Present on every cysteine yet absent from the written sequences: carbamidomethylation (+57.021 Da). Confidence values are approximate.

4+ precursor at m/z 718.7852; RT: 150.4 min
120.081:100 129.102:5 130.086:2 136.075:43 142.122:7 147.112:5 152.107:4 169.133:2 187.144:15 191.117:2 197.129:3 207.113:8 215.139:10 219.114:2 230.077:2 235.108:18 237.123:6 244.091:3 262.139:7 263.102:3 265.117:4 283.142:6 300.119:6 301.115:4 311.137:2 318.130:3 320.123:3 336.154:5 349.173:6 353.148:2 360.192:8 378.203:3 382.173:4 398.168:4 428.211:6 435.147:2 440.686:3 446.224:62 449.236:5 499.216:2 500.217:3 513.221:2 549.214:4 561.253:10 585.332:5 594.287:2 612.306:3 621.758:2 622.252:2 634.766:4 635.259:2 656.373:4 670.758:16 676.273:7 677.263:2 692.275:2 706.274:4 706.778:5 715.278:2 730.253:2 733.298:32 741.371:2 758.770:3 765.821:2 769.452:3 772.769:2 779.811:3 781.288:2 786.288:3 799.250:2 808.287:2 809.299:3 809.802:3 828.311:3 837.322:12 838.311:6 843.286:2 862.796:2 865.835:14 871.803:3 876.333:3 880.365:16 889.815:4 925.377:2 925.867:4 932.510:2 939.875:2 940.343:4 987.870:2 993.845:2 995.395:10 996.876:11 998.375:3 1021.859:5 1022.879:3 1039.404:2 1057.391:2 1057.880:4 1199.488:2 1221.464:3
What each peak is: 147.112 y1 +K, 262.139 y2 +D, 349.173 y3 +S, 446.224 y4 +P, 561.253 y5 +D, 676.273 y6 +D, 733.298 y7 +G, 880.365 y8 +F, 440.686 y8^2+, 995.395 y9 +D, 1199.488 y11 +GF, 843.286 y15^2+, 871.803 y16^2+ +G, 1021.859 y20^2+, 1057.391 y21^2+ +A, 215.139 b2 +LT, 378.203 b3 +Y, 449.236 b4 +A, 612.306 b5 +Y, 129.102 y1-H2O, 130.086 y1-NH3, 428.211 y4-H2O, 715.278 y7-H2O, 862.796 y16-H2O^2+, 197.129 b2-H2O, 360.192 b3-H2O, 594.287 b5-H2O, 741.371 b6-H2O, 187.144 a2, 191.117 internal FA-CO, 207.113 internal YA-CO, 219.114 internal FA, 230.077 internal GGD, 235.108 internal YA, 237.123 internal TY-CO, 244.091 internal GDA, 263.102 internal FD, 265.117 internal TY, 283.142 internal YF-CO, 300.119 internal DPS, 301.115 internal AGGD, 311.137 internal YF, 320.123 internal FDG, 336.154 internal TYA, 382.173 internal AYF, 398.168 internal YAY, 435.147 internal DGFD, 499.216 internal TYAY, 120.081 immonium F, 136.075 immonium Y
Sequence: LTYAYFAGGDAGDAFDGFDFGDDPSDK and a calcium ion in place of two protons (+37.947 Da), position not fixed by the fragments
Confidence: strong, 90%
Taxon: Homo sapiens | Observed mass: 2871.112 Da

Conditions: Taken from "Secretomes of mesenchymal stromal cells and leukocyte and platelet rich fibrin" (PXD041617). Material from Homo sapiens was analysed. The study compares the secreted proteome of human bone marrow mesenchymal stromal cells with that of leukocyte- and platelet-rich fibrin, an established growth-factor therapy, in the context of wound healing and regeneration. Conditioned media from three donors per group were analysed by label-free quantitative proteomics, with an additional pooled sample per group. Conditions of this sample: material: L-PRF conditioned medium; extract: conditioned medium, 3 kDa ultrafiltration. Proteins were proteolysed with trypsin. Note that the data were acquired on LTQ Orbitrap Elite with HCD fragmentation.